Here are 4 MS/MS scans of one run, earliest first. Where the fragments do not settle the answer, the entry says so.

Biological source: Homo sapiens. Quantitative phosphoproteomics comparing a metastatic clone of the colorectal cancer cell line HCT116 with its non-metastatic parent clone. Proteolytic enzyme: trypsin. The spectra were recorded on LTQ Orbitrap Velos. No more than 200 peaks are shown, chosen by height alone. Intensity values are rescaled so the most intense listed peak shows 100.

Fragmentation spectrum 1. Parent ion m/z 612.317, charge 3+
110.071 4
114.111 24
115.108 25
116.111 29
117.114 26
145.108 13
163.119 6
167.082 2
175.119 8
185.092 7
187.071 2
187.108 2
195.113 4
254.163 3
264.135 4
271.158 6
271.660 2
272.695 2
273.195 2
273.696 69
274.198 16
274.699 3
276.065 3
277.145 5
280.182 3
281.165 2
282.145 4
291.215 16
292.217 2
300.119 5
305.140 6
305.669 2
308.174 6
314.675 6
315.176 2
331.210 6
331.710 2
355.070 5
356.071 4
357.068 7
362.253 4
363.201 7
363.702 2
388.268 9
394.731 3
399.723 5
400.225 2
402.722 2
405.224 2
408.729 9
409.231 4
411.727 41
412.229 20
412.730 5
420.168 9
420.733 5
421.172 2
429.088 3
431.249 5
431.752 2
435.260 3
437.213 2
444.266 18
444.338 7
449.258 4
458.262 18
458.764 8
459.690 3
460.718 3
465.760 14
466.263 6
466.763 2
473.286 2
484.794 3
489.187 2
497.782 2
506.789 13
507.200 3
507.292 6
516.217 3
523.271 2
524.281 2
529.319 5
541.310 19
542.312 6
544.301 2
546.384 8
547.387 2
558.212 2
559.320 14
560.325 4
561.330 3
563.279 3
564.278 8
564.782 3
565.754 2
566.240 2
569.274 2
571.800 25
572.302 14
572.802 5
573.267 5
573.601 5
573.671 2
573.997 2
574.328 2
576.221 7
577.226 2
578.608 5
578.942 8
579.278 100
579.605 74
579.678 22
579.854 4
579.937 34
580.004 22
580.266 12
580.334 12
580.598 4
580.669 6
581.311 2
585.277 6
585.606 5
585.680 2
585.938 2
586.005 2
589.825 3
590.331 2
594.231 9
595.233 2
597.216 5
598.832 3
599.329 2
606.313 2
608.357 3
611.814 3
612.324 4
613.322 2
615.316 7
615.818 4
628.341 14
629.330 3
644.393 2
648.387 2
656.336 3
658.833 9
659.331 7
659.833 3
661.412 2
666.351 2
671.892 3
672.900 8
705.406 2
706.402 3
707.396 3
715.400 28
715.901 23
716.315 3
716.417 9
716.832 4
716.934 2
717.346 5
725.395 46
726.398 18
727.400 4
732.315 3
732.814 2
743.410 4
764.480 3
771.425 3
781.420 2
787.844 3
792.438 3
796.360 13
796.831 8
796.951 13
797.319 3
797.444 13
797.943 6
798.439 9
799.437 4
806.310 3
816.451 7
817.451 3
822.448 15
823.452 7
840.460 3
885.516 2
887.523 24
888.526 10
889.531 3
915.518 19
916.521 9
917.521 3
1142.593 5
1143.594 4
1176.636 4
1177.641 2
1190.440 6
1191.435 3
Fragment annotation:
* 114.111 = reporter ion
* 115.108 = reporter ion
* 116.111 = reporter ion
* 117.114 = reporter ion
* 145.108 = cleaved tag
* 175.119 = y1
* 264.135 = internal PPS-18
* 271.158 = y5-98(2+)
* 271.660 = y5-98(2+) iso1
* 281.165 = b3(2+)
* 282.145 = internal PPS
* 308.174 = b1
* 314.675 = y6-98(2+)
* 315.176 = y6-98(2+) iso1
* 363.201 = y7-98(2+)
* 363.702 = y7-98(2+) iso1
* 399.723 = b6-18(2+)
* 400.225 = b6-18(2+) iso1
* 405.224 = b2
* 408.729 = b6(2+)
* 409.231 = b6(2+) iso1
* 411.727 = y8-98(2+)
* 412.229 = internal RPAS
* 449.258 = b7-18(2+)
* 458.262 = b7(2+)
* 458.764 = b7(2+) iso1
* 460.718 = y8(2+)
* 497.782 = b8-18(2+)
* 506.789 = b8(2+)
* 507.292 = b8(2+) iso1
* 541.310 = y5-98
* 542.312 = y5-98 iso1
* 544.301 = b3-17
* 589.825 = b10-18(2+)
* 590.331 = b10-18(2+) iso1
* 598.832 = b10(2+)
* 599.329 = b10(2+) iso1
* 606.313 = p-18(3+)
* 608.357 = internal PRPASV
* 612.324 = p(3+)
* 628.341 = y6-98
* 715.400 = y14-98(2+)
* 715.901 = y14-98(2+) iso1
* 725.395 = y7-98
* 726.398 = y7-98 iso1
* 727.400 = y7-98 iso2
* 816.451 = b6
* 817.451 = b6 iso1
* 822.448 = y8-98
* 823.452 = y8-98 iso1
* 887.523 = a7
* 888.526 = a7 iso1
* 889.531 = a7 iso2
* 915.518 = b7
* 916.521 = b7 iso1
* 917.521 = b7 iso2
* 1176.636 = y12-98
* 1177.641 = y12-98 iso1
First choice: (itraq4)-YPRPASVPPSPSLS(ph)R 35% or (itraq4)-YPRPASVPPSPS(ph)LSR 35% or (itraq4)-YPRPASVPPS(ph)PSLSR 25%
The site of the modification is ambiguous.

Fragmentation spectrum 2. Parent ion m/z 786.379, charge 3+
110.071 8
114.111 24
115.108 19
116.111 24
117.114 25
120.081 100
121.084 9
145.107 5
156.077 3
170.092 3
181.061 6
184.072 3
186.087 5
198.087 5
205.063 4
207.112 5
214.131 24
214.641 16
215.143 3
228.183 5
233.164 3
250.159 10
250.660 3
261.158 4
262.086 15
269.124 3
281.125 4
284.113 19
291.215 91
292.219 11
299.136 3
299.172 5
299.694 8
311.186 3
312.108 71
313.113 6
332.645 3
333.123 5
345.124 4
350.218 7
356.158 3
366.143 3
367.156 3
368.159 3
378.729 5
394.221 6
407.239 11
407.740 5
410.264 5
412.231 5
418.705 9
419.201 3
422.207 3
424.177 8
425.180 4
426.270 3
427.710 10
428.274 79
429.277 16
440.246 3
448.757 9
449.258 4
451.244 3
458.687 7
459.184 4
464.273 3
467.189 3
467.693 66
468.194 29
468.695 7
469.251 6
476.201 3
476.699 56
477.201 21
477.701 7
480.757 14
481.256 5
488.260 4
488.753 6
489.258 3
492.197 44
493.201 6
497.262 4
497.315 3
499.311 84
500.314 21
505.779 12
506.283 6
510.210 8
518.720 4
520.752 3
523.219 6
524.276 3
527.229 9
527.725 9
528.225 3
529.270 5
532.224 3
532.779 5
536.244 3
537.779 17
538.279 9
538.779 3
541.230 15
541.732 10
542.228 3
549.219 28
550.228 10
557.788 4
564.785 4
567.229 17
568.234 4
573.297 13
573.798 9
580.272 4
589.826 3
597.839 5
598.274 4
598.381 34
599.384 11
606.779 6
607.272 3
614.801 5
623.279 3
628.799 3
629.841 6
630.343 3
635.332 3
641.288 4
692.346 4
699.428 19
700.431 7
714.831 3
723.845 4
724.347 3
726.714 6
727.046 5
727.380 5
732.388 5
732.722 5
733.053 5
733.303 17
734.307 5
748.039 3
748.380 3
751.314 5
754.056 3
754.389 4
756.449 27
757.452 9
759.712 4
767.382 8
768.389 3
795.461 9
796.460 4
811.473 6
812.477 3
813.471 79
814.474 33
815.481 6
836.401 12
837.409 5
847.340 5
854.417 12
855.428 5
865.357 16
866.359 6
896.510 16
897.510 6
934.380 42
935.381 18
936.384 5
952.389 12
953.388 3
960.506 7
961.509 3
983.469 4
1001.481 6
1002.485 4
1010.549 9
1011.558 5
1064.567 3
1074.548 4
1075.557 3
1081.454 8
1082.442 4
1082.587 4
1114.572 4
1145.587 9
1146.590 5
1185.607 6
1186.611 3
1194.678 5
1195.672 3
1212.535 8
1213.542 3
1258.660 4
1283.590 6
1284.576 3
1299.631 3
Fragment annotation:
* 110.071 = immonium H
* 114.111 = reporter ion
* 115.108 = reporter ion
* 116.111 = reporter ion
* 117.114 = reporter ion
* 120.081 = immonium F
* 121.084 = immonium F iso1
* 145.107 = cleaved tag
* 186.087 = internal AN
* 205.063 = internal M(ox)G
* 214.641 = y2(2+)
* 215.143 = y2(2+) iso1
* 233.164 = internal FL-28
* 250.159 = y3(2+)
* 250.660 = y3(2+) iso1
* 261.158 = internal FL
* 262.086 = internal NM(ox)
* 281.125 = internal PSN-18
* 284.113 = a1
* 291.215 = y1
* 292.219 = y1 iso1
* 299.136 = internal PSN
* 299.172 = internal LAN
* 299.694 = y4(2+)
* 311.186 = b2-98
* 312.108 = b1
* 313.113 = b1 iso1
* 333.123 = internal ANM(ox)
* 350.218 = y5(2+)
* 356.158 = internal GPSN
* 378.729 = y6(2+)
* 407.239 = y7(2+)
* 407.740 = y7(2+) iso1
* 410.264 = y2-18
* 412.231 = b3-98
* 428.274 = y2
* 429.277 = y2 iso1
* 448.757 = y8-64(2+)
* 449.258 = y8-64(2+) iso1
* 469.251 = b4-98
* 480.757 = y8(2+)
* 481.256 = y8(2+) iso1
* 492.197 = b3-18
* 493.201 = b3-18 iso1
* 499.311 = y3
* 500.314 = y3 iso1
* 505.779 = y9-64(2+)
* 506.283 = y9-64(2+) iso1
* 510.210 = b3
* 529.270 = y9-17(2+)
* 537.779 = y9(2+)
* 538.279 = y9(2+) iso1
* 538.779 = y9(2+) iso2
* 549.219 = b4-18
* 550.228 = b4-18 iso1
* 564.785 = y10-17(2+)
* 567.229 = b4
* 568.234 = b4 iso1
* 573.297 = y10(2+)
* 573.798 = y10(2+) iso1
* 597.839 = y11-64(2+)
* 598.381 = y4
* 599.384 = y4 iso1
* 629.841 = y11(2+)
* 630.343 = y11(2+) iso1
* 699.428 = y5
* 700.431 = y5 iso1
* 733.303 = b6-18
* 734.307 = b6-18 iso1
* 751.314 = b6
* 756.449 = y6
* 757.452 = y6 iso1
* 767.382 = b7-98
* 768.389 = b7-98 iso1
* 795.461 = y7-18
* 796.460 = y7-18 iso1
* 813.471 = y7
* 814.474 = y7 iso1
* 815.481 = y7 iso2
* 847.340 = b7-18
* 854.417 = b8-98
* 855.428 = b8-98 iso1
* 865.357 = b7
* 866.359 = b7 iso1
* 896.510 = y8-64
* 897.510 = y8-64 iso1
* 934.380 = b8-18
* 935.381 = b8-18 iso1
* 936.384 = b8-18 iso2
* 952.389 = b8
* 953.388 = b8 iso1
* 960.506 = y8
* 961.509 = y8 iso1
* 1001.481 = b9-98
* 1002.485 = b9-98 iso1
* 1010.549 = y9-64
* 1011.558 = y9-64 iso1
* 1074.548 = y9
* 1075.557 = y9 iso1
* 1081.454 = b9-18
* 1082.442 = b9-17
* 1114.572 = b10-98
* 1145.587 = y10
* 1146.590 = y10 iso1
* 1185.607 = b11-98
* 1186.611 = b11-98 iso1
* 1194.678 = y11-64
* 1195.672 = y11-64 iso1
* 1212.535 = b10
* 1213.542 = b10 iso1
* 1258.660 = y11
* 1283.590 = b11
* 1284.576 = b11 iso1
First choice: (itraq4)-S(ph)PTGPSNSFLANM(ox)GGTVAHK(itraq4) 99%

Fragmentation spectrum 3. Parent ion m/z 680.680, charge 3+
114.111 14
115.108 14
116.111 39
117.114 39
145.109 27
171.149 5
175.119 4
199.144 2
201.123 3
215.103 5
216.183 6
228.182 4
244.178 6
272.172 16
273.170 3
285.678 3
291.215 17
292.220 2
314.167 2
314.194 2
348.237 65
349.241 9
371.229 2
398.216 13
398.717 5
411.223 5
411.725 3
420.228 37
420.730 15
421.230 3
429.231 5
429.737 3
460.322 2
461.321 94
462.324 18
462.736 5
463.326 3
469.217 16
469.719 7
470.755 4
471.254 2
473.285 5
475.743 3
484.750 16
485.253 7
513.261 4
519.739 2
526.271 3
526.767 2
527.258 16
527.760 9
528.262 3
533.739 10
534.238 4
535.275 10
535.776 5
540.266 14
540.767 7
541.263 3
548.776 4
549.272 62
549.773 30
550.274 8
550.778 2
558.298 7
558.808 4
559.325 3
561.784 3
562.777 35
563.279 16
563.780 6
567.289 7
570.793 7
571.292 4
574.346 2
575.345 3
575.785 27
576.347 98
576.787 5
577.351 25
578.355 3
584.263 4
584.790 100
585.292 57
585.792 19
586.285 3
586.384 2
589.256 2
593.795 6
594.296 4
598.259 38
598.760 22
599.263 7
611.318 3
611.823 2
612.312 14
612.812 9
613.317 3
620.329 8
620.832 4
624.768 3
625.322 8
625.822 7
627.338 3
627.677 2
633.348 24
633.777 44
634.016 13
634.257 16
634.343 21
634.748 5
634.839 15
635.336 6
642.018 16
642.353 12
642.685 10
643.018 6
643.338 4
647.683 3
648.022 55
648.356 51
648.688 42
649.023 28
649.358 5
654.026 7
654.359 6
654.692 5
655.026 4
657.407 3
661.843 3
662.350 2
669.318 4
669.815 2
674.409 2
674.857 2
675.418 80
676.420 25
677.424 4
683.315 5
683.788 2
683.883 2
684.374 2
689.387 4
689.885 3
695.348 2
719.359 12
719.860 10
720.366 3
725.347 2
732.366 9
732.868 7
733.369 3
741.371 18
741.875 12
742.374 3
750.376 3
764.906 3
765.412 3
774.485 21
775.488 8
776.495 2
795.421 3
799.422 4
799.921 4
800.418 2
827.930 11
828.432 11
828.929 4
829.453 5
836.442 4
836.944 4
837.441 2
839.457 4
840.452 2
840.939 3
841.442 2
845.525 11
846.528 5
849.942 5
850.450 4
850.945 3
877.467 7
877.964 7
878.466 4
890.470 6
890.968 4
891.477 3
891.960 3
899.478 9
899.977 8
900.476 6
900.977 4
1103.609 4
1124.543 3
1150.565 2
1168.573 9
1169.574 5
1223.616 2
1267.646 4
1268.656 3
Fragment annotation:
* 114.111 = reporter ion
* 115.108 = reporter ion
* 116.111 = reporter ion
* 117.114 = reporter ion
* 145.109 = cleaved tag
* 171.149 = internal VV-28
* 199.144 = internal VV
* 215.103 = internal VD
* 216.183 = a1
* 244.178 = b1
* 285.678 = b4-98(2+)
* 291.215 = y1
* 292.220 = y1 iso1
* 314.167 = internal VVD
* 348.237 = y2
* 349.241 = y2 iso1
* 420.228 = b7-98(2+)
* 420.730 = b7-98(2+) iso1
* 421.230 = b7-98(2+) iso2
* 461.321 = y3
* 462.324 = y3 iso1
* 463.326 = y3 iso2
* 469.217 = b7(2+)
* 469.719 = b7(2+) iso1
* 484.750 = b8-98(2+)
* 485.253 = b8-98(2+) iso1
* 533.739 = b8(2+)
* 534.238 = b8(2+) iso1
* 549.272 = b9-98(2+)
* 549.773 = b9-98(2+) iso1
* 550.274 = b9-98(2+) iso2
* 550.778 = b9-98(2+) iso3
* 559.325 = y4-17
* 576.347 = y4
* 577.351 = y4 iso1
* 578.355 = y4 iso2
* 584.790 = b10-98(2+)
* 585.292 = b10-98(2+) iso1
* 585.792 = b10-98(2+) iso2
* 586.285 = b10-98(2+) iso3
* 589.256 = b9-18(2+)
* 598.259 = b9(2+)
* 598.760 = b9(2+) iso1
* 599.263 = b9(2+) iso2
* 624.768 = b10-18(2+)
* 633.777 = b10(2+)
* 648.022 = p-98(3+)
* 648.356 = p-98(3+) iso1
* 648.688 = p-98(3+) iso2
* 649.023 = p-98(3+) iso3
* 657.407 = y5-18
* 675.418 = y5
* 676.420 = y5 iso1
* 677.424 = y5 iso2
* 683.315 = b11(2+)
* 725.347 = b5
* 741.371 = b13-98(2+)
* 741.875 = b13-98(2+) iso1
* 742.374 = b13-98(2+) iso2
* 764.906 = y13(2+)
* 765.412 = y13(2+) iso1
* 774.485 = y6
* 775.488 = y6 iso1
* 776.495 = y6 iso2
* 799.422 = y14-98(2+)
* 799.921 = y14-98(2+) iso1
* 800.418 = y14-98(2+) iso2
* 839.457 = b7-98
* 840.452 = b7-98 iso1
* 845.525 = y7
* 846.528 = y7 iso1
* 849.942 = y15-98(2+)
* 850.450 = y15-98(2+) iso1
* 850.945 = y15-98(2+) iso2
* 1103.609 = y9
* 1168.573 = b10-98
* 1169.574 = b10-98 iso1
* 1267.646 = b11-98
* 1268.656 = b11-98 iso1
First choice: (itraq4)-VTS(ph)RGPDEEAVVDLGK(itraq4) 70% or (itraq4)-VT(ph)SRGPDEEAVVDLGK(itraq4) 30%
The site of the modification is ambiguous.

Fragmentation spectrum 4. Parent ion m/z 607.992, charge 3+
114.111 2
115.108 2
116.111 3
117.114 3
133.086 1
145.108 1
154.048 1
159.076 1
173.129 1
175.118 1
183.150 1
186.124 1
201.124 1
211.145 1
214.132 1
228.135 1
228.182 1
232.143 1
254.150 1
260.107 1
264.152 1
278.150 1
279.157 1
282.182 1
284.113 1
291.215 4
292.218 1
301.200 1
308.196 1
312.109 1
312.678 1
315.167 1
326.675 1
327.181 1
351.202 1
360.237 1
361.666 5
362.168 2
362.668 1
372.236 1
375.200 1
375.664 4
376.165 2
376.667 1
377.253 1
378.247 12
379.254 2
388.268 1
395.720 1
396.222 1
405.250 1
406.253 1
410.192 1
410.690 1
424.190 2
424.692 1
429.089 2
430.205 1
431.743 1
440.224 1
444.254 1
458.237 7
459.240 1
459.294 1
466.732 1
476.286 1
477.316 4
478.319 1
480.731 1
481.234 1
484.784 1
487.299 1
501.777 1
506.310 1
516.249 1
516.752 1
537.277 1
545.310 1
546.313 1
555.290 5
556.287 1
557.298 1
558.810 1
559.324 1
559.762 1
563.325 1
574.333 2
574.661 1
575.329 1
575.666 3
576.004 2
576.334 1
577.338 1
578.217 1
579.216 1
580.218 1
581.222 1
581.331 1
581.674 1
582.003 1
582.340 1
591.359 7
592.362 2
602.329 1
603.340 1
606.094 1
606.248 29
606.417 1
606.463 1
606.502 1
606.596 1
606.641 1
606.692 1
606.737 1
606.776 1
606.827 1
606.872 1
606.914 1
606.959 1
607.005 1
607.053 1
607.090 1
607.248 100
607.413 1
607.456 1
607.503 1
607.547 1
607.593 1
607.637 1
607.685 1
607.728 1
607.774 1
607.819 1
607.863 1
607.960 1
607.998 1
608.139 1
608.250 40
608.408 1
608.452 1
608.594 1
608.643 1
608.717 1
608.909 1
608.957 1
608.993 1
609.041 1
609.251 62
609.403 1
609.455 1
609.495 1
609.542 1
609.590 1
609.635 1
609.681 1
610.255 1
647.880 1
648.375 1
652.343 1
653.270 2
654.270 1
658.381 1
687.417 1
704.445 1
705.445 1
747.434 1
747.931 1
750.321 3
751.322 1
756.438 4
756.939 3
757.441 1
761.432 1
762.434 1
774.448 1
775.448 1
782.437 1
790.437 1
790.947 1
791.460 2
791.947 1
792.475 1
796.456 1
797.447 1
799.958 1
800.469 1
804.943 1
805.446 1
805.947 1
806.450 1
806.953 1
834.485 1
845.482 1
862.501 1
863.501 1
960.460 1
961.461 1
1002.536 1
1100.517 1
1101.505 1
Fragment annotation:
* 114.111 = reporter ion
* 115.108 = reporter ion
* 116.111 = reporter ion
* 117.114 = reporter ion
* 145.108 = cleaved tag
* 159.076 = internal AS
* 173.129 = internal SL-28
* 183.150 = internal PL-28
* 201.124 = internal SL
* 211.145 = internal PL
* 228.135 = internal LN
* 282.182 = internal PLA
* 291.215 = y1
* 292.218 = y1 iso1
* 308.196 = internal PPL
* 315.167 = internal SLN
* 360.237 = y2-18
* 375.200 = b2
* 378.247 = y2
* 379.254 = y2 iso1
* 405.250 = internal PPPL
* 406.253 = internal PPPL iso1
* 458.237 = b3-98
* 459.240 = b3-98 iso1
* 476.286 = internal PPPLA
* 477.316 = y3
* 478.319 = y3 iso1
* 555.290 = b4-98
* 556.287 = b4-98 iso1
* 557.298 = b4-98 iso2
* 563.325 = internal PPPLAS
* 574.333 = y4-17
* 575.329 = p-98(3+)
* 591.359 = y4
* 592.362 = y4 iso1
* 607.998 = p(3+)
* 652.343 = b5-98
* 653.270 = b4
* 654.270 = b4 iso1
* 687.417 = y5-17
* 704.445 = y5
* 705.445 = y5 iso1
* 750.321 = b5
* 751.322 = b5 iso1
* 774.448 = y6-17
* 775.448 = y6-17 iso1
* 845.482 = y7-17
* 960.460 = b7
* 961.461 = b7 iso1
* 1100.517 = b9-18
* 1101.505 = b9-18 iso1
First choice: (itraq4)-TET(ph)PPPLASLNVSK(itraq4) 98%